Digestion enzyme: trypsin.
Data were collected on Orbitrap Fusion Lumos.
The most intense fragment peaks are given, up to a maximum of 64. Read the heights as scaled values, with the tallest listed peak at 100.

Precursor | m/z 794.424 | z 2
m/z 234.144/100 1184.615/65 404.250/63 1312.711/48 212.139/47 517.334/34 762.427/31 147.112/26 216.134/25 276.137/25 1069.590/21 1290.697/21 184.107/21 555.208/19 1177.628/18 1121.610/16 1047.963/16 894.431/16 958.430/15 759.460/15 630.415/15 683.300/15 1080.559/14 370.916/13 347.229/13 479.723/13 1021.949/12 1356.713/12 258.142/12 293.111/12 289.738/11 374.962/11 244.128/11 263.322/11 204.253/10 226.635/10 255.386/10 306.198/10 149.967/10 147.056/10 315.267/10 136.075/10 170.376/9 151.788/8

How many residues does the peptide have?
Its length is 13 residues.

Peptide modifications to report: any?
Yes, it has oxidation on M1.

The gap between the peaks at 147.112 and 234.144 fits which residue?
That is a gap of 87.032, so it matches serine (S) (residue mass 87.032).

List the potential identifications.
- M[+15.9949]KKDFYEILGISK | confident, 99%

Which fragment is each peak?
- y2+, 234.144
- y4+, 404.250
- y11+, 1312.711
- b2-CH4SO+, 212.139
- y5+, 517.334
- precursor-CH4SO++, 762.427
- y1+, 147.112
- y2-H2O+, 216.134
- b2+, 276.137
- y9+, 1069.590
- internal-DFYE, 555.208
- b10-CH4SO+, 1177.628
- b7-CH4SO+, 894.431
- b7+, 958.430
- y7+, 759.460
- y6+, 630.415
- y3+, 347.229
- b7++, 479.723
- internal-GIS, 258.142
- internal-YE, 293.111
- internal-KD, 244.128
- imm(Y), 136.075

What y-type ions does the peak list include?
y1, y2, y3, y4, y5, y6, y7, y9 and y11.

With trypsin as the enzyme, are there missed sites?
2, C-terminal to K2 and K3.